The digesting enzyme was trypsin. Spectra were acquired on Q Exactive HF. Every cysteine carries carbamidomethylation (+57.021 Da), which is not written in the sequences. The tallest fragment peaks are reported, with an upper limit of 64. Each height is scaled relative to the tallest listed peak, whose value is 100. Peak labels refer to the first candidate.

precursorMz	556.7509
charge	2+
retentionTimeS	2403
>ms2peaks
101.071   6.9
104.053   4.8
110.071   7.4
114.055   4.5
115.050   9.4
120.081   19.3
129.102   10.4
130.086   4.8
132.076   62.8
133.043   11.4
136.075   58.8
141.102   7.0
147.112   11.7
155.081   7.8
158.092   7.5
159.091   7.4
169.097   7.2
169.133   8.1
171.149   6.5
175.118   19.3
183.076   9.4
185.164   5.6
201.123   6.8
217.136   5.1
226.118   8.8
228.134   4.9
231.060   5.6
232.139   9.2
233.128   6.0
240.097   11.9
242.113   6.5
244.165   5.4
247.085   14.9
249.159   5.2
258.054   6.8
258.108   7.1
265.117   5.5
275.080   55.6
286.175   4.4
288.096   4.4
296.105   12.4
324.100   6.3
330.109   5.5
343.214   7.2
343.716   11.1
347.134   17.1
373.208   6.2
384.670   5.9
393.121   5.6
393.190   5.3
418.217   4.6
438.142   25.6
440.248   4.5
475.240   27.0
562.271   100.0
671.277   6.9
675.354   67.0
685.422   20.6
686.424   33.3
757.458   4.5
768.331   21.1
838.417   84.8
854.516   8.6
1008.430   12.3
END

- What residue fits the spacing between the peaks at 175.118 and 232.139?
  Spacing 57.021 -> glycine (G), residue mass 57.021.

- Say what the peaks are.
  immonium C(cam) 133.043; immonium Y 136.075; y1-NH3+ 158.092; immonium W 159.091; y1+ 175.118; int IS 201.123; y2+ 232.139; a2+ 247.085; b2-NH3+ 258.054; b2+ 275.080; int CY-CO 296.105; int CY 324.100; y3+ 418.217; b3+ 438.142; y4+ 475.240; y5+ 562.271; y6+ 675.354; y7+ 838.417

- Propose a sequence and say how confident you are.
  NCYISGWGR - 0.99